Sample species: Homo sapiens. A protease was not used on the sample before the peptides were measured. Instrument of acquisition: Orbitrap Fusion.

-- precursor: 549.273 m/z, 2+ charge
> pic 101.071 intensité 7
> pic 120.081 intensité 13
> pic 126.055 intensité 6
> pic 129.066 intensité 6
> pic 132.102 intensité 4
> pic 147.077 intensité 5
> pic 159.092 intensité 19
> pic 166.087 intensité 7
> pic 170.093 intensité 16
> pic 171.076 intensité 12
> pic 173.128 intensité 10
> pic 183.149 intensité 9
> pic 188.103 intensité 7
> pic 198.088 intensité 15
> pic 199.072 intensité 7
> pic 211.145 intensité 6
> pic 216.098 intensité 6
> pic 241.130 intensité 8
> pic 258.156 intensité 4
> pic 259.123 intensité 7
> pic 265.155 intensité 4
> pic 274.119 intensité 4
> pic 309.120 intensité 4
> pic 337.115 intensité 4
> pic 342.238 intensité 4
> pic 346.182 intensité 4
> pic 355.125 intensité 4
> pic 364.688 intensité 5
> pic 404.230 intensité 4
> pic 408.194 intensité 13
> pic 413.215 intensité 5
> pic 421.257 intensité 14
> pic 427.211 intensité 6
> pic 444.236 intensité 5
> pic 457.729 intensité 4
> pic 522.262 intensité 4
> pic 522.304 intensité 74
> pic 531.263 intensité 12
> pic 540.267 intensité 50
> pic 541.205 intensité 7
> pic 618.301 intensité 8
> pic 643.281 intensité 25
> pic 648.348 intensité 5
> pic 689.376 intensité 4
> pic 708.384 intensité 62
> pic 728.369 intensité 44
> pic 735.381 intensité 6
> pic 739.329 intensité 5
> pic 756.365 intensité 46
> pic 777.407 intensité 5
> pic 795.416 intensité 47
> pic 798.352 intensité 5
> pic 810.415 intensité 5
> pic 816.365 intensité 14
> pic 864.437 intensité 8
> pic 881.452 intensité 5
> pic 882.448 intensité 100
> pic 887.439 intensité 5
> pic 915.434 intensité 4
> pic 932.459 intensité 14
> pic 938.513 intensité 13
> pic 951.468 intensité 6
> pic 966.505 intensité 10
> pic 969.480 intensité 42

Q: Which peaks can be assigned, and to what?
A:
166.087  y1
265.155  y2
421.257  y3
522.304  y4
708.384  y5
795.416  y6
882.448  y7
969.480  y8
216.098  b2
932.459  b8
404.230  y3-NH3
346.182  y5-NH3++
777.407  y6-H2O
864.437  y7-H2O
951.468  y8-H2O
198.088  b2-H2O
199.072  b2-NH3
816.365  b7-NH3
408.194  b7-H2O++
915.434  b8-NH3
457.729  b8-H2O++
101.071  a1
188.103  a2
540.267  precursor-H2O++
258.156  int(TR)
274.119  int(SW)
444.236  int(WTR)
120.081  imm. F
159.092  imm. W

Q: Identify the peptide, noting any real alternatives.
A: {"QSSSWTRVF": "confident"}

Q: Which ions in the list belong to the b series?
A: b2 and b8.

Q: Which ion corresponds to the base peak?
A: The identity of the m/z 882.448 peak is y7: the last 7 residues (SSWTRVF), charge 1+.